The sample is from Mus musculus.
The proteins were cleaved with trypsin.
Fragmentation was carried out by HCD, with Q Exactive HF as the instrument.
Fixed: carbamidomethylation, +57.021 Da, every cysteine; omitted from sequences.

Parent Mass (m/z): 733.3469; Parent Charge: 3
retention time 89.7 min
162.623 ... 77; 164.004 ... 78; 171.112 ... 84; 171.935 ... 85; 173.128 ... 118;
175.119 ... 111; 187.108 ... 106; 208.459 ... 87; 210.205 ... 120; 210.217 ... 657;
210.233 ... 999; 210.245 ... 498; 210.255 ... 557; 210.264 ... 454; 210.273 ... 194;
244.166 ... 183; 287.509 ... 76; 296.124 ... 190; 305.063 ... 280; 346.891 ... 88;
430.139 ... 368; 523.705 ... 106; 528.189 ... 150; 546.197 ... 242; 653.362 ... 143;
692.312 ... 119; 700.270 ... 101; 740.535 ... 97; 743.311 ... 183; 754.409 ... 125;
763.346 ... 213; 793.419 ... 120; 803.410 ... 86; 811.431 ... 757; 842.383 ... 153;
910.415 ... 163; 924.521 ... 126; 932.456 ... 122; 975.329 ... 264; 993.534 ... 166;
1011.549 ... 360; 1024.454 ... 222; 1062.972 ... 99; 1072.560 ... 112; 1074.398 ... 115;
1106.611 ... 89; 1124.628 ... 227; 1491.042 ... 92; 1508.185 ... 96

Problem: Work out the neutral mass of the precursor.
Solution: 2197.019 Da, from (m/z − 1.00728) × 3.

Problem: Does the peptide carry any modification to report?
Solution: No reportable modification.

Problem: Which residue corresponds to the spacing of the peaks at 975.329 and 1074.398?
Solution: A difference of 99.069 is observed; it matches valine (V), residue mass 99.068.

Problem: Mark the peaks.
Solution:
y1: 175.119
int. PGCD: 430.139
b4-18: 528.189
b4: 546.197
y5: 653.362
b6: 700.270
y6: 754.409
y7-18: 793.419
y7: 811.431
y8: 924.521
b8: 975.329
y9-18: 993.534
y9: 1011.549
b9: 1074.398
y10-18: 1106.611
y10: 1124.628

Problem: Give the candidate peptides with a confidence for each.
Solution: QQECPGCDVLSLGTYTTIR (confidence 99%)

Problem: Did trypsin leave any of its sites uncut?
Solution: Missed sites: 0.